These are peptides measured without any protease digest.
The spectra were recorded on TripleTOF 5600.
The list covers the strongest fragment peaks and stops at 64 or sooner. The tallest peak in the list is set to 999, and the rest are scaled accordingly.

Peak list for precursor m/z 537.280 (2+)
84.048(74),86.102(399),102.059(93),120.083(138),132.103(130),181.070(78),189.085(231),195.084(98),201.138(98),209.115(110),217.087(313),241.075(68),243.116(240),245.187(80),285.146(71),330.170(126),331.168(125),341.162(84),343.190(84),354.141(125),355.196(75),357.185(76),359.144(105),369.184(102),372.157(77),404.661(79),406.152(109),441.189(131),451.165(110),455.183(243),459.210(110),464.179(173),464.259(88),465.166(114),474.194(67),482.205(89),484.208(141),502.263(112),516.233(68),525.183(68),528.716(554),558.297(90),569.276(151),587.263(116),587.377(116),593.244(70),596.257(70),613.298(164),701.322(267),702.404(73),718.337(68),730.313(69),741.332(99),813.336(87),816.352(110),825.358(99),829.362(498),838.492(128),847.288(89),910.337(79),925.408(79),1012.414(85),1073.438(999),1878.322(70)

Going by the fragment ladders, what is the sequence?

A neutral mass of 1072.545 Da follows from the precursor at m/z 537.280 with charge 2+.

b ladder as read from the N-terminus, with a proton (1.007) as the base:
b? 330.170: +329.163 = an unresolved gap
b? 459.210: +129.040 = E
b? 516.233: +57.023 = G
b? 587.263: +71.030 = A
b? 701.322: +114.059 = N
b? 829.362: +128.040 = Q
Interval from the last b ion to the full peptide (MH+ less H2O): 226.18 = tentatively L/I + L/I

Putting the steps together: (329.163 Da)EGANQ(226.18 Da). This is not a full sequence.

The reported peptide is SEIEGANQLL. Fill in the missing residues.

329.163 = SEI (calculated 329.159)
226.18 = LL (calculated 226.168)
Total: 1072.540 Da calculated, 1072.545 Da from the precursor.

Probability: 99%
Peak assignments: y1 at 132.103, y2 at 245.187, b3 at 330.170, b4 at 459.210, b5 at 516.233, b6 at 587.263, b7 at 701.322, b8 at 829.362, b9-NH3 at 925.408, a2 at 189.085